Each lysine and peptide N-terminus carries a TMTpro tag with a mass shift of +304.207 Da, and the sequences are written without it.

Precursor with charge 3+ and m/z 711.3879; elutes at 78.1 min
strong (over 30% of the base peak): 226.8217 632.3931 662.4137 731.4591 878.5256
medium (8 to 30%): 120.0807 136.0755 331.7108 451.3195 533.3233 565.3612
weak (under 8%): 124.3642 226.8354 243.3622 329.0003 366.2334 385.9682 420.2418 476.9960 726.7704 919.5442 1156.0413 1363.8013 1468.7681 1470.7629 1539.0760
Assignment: DIVVFYAEGGDPNK
Match probability: 99%
Chemical formula: C85[13C]14H152N18[15N]4O29 | Theoretical neutral mass: 2131.1447 Da | Error: -1.3 ppm | Bonds covered: 8 of 13 | Organism: Bdellovibrio bacteriovorus
Assignments:
| m/z | ion |
|---|---|
| 120.0807 | immonium F |
| 136.0755 | immonium Y |
| 331.7108 | y3^2+ |
| 420.2418 | b1 |
| 451.3195 | y1 |
| 533.3233 | b2 |
| 565.3612 | y2 |
| 632.3931 | b3 |
| 662.4137 | y3 |
| 731.4591 | b4 |
| 878.5256 | b5 |

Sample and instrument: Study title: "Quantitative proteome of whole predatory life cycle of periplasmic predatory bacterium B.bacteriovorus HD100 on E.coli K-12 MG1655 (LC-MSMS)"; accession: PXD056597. The sample is from Bdellovibrio bacteriovorus HD100. Sample details: strain: HD100 and K-12 MG1655; material: cell pellet; genotype: wild type; medium: Ca/HEPES buffer. The protease used was trypsin. MS/MS acquired on Orbitrap Fusion Lumos.